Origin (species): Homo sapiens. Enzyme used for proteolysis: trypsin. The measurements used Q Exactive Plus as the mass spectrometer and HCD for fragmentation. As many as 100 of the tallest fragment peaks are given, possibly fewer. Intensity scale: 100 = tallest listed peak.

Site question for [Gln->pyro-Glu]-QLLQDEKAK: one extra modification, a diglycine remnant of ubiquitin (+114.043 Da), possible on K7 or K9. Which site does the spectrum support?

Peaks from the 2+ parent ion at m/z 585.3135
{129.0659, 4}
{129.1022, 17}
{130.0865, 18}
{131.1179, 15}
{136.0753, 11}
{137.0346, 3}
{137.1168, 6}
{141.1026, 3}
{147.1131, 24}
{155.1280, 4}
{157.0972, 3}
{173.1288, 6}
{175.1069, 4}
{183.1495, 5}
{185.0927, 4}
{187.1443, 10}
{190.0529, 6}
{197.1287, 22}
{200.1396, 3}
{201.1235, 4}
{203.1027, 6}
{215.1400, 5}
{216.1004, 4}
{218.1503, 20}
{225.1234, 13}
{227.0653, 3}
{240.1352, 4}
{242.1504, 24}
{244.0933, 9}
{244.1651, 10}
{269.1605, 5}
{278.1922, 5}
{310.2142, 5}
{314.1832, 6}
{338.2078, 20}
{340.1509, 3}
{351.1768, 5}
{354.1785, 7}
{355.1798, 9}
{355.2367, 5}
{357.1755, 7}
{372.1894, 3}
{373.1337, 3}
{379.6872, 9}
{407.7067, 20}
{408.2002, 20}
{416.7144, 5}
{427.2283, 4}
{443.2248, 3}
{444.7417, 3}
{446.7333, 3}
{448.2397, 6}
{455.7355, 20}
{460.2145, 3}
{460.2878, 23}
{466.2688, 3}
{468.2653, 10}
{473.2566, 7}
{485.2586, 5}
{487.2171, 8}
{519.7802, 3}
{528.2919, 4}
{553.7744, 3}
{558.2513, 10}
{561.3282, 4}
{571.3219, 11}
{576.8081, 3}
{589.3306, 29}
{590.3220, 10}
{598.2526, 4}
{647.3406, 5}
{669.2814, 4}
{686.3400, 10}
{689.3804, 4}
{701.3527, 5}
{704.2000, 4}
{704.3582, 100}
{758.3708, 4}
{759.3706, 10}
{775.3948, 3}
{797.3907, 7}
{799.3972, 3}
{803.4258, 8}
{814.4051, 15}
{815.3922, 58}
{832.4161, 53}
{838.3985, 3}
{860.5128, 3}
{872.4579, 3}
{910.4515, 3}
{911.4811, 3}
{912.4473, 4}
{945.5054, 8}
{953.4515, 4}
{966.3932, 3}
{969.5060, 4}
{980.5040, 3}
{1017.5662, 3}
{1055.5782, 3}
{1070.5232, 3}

The peptide is [Gln->pyro-Glu]-QLLQDEK[GG]AK, with the modification on K7. The evidence from y1 at 147.1131 and y2 at 218.1503 fits K7 and not K9.

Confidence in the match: secure
Fragment matches: y1 (147.11), y2 (218.15), y3 (460.29), y4 (589.33), y5 (704.36), y6 (832.42), y6++ (416.71), y7 (945.51), y7++ (473.26), b2 (225.12), b3 (338.21), b4 (466.27), y1-H2O (129.10), y1-NH3 (130.09), y2-H2O (200.14), y2-NH3 (201.12), y4-H2O (571.32), y6-H2O (814.41), y6-NH3 (815.39), y6-H2O++ (407.71), y6-NH3++ (408.20), a2 (197.13), a3 (310.21), internal QD-CO (216.10), internal LQ (242.15), internal QD (244.09), internal K[GG]A (314.18), internal EK[GG]-H2O (354.18), internal LLQ (355.24), internal LQD (357.18), internal EK[GG] (372.19), internal QDE (373.13), internal EK[GG]A (443.22), internal DEK[GG] (487.22), internal DEK[GG]A (558.25)